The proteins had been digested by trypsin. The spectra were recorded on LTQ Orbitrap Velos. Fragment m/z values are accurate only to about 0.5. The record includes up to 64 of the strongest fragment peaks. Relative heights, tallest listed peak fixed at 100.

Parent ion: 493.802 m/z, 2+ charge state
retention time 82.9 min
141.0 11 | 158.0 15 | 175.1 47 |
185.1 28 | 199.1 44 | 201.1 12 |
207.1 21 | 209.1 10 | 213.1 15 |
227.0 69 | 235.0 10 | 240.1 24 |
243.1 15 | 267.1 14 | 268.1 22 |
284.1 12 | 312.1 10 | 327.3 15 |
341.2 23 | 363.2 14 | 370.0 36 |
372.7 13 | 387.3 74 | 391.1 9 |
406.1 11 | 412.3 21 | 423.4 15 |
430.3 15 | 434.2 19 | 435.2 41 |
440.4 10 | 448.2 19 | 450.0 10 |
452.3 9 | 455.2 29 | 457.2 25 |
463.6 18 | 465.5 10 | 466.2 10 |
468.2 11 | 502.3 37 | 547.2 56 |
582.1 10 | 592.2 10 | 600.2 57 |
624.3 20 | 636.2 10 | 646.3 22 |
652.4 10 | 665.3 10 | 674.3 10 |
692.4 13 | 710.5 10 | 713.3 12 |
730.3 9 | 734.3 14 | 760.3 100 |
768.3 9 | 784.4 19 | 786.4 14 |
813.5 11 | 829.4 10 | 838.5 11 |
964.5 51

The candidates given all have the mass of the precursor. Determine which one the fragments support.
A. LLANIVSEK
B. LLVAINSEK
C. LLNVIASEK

Answer C: LLNVIASEK. Matched b and y fragment ions: 5 for A, 4 for B and 9 for C.

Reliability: firm
Annotation: 363.2: y3 +SEK, 434.2: y4 +A, 547.2: y5 +I, 646.3: y6 +V, 760.3: y7 +N, 227.0: b2 +LL, 341.2: b3 +N, 624.3: b6 +VIA, 209.1: b2-H2O, 199.1: a2